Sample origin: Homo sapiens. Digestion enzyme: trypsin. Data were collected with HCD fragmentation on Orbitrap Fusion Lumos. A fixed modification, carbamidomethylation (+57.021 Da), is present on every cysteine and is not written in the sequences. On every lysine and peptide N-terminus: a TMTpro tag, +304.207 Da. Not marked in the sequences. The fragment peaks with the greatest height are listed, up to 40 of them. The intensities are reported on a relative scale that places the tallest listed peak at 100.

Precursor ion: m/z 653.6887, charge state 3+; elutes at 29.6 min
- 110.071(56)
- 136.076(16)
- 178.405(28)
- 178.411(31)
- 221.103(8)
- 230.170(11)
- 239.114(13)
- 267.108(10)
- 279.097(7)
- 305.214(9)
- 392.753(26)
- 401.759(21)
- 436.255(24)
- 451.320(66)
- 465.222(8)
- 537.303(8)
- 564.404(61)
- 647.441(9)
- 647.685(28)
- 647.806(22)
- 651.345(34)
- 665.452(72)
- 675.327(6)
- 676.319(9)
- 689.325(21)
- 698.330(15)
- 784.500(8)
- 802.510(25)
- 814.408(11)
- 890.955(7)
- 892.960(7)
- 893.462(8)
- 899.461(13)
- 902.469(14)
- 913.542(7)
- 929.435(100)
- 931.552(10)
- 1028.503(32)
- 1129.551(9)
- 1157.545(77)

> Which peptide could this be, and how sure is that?
* MTNYDVEHTIK (99%)

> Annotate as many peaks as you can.
110.071	H immonium
136.076	Y immonium
221.103	int(HT-H2O)
239.114	int(HT)
267.108	int(EH)
279.097	int(YD)
305.214	intact tag
392.753	y4-H2O 2+
401.759	y4 2+
436.255	b1
451.320	y1
537.303	b2
564.404	y2
647.441	y3-H2O
647.685	precursor-H2O 3+
647.806	b8 2+
651.345	b3
665.452	y3
689.325	b9-H2O 2+
698.330	b9 2+
784.500	y4-H2O
802.510	y4
814.408	b4
913.542	y5-H2O
929.435	b5
931.552	y5
1028.503	b6
1129.551	a7
1157.545	b7